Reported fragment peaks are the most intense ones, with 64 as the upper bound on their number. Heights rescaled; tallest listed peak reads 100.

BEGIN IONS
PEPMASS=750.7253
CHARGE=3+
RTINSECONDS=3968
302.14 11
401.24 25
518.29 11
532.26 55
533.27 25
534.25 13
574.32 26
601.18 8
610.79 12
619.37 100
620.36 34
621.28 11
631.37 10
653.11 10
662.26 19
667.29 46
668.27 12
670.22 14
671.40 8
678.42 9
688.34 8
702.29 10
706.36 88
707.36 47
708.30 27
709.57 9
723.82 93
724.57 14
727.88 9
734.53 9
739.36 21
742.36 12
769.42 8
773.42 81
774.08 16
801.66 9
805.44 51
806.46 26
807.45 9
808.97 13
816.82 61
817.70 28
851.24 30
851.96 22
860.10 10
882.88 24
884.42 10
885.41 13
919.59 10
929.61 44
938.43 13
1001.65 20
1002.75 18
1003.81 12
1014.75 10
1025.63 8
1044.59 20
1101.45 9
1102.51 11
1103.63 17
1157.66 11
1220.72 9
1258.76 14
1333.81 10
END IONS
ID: AAEYFAERPLALLVSSPMER
Match probability: 99%
Competing matches: none
Chemical formula: C101H160N26O30S
Monoisotopic mass: 2249.1514 Da
Intensity explained: 55%
Bond coverage: 9 of 19
Precursor neutral mass: 2249.154 Da
Fragment assignments: 518.29: b9++, 532.26: y4+, 533.27: y4+ iso1, 610.79: b11++, 619.37: y5+, 620.36: y5+ iso1, 667.29: b12++, 688.34: y6-H2O+, 706.36: y6+, 707.36: y6+ iso1, 723.82: b13++, 773.42: b14++, 805.44: y7+, 806.46: y7+ iso1, 816.82: b15++, 851.24: b16-H2O++, 860.10: b16++, 938.43: b8+, 1102.51: y10+

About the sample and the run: Organism of origin: Cutibacterium granulosum DSM 20700. For digestion, trypsin was used. These are CID spectra acquired on Orbitrap Fusion Lumos. Low-resolution MS/MS; allow 0.5 m/z on fragment masses.